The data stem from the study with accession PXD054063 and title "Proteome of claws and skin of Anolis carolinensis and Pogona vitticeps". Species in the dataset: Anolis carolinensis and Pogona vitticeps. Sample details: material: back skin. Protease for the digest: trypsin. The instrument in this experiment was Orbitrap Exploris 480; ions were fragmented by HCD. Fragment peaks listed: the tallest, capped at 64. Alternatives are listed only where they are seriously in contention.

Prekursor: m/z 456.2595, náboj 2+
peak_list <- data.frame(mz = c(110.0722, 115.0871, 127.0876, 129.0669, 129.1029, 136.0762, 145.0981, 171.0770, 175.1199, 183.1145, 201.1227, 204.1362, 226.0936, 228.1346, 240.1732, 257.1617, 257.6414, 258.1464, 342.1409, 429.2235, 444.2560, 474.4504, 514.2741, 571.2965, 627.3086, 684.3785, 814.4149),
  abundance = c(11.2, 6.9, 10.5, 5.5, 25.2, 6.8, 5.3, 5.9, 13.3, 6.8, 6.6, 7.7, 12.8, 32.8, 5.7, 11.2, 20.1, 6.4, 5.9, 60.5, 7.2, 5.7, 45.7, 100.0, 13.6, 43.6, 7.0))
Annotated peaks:
* 175.12 = y1+
* 514.27 = y5+
* 257.64 = y5++
* 571.30 = y6+
* 684.38 = y7+
* 129.07 = b2+
* 228.13 = b3+
Assignment: AGVIGPAGNR
Match confidence: 99%
Chemical formula: C38H66N14O12
Calculated monoisotopic mass: 910.4985 Da
Precursor error: +6.6 ppm
Bond coverage: 5 of 9
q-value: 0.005